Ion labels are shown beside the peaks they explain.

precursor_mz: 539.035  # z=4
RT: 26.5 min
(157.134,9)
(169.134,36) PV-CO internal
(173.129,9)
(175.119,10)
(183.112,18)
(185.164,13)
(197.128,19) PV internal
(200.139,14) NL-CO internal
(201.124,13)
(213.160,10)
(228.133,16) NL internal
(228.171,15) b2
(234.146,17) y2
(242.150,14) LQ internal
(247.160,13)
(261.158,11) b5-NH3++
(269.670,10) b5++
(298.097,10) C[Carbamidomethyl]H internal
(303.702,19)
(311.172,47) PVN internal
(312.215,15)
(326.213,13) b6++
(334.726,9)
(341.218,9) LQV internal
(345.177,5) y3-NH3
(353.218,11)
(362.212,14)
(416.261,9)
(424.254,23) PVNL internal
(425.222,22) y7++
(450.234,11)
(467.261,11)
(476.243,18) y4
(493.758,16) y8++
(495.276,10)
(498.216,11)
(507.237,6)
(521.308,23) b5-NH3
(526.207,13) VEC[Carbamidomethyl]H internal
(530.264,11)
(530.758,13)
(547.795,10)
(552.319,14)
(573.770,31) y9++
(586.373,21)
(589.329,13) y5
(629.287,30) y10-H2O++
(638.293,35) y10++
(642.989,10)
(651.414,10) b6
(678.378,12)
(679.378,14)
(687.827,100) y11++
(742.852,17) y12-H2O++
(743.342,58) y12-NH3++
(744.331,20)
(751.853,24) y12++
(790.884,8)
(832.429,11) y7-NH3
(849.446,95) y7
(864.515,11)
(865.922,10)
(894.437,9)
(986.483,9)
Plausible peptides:
1) VKPVNLQVEC[Carbamidomethyl]HPYLNQSK | 99%
Modified residues: carbamidomethylation on C10
Matched intensity: 66%
Protein match: NADP-dependent oxidoreductase domain-containing protein (PSYICH_LOCUS5853, A0A9P0GD85)
Protein positions: 178-195
Organism: Psylliodes chrysocephalus
Observed mass: 2152.111 Da
Residues the ladder does not order: V1-K2, P3-N5, P12-Y13, N15-Q16, S17-K18

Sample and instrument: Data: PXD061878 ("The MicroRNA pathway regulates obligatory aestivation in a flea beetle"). Source species: Psylliodes chrysocephalus. Sample conditions: material: whole body, adult females (pool of 4). The protein sample was treated with trypsin for digestion. Spectra were recorded on Q Exactive using HCD fragmentation.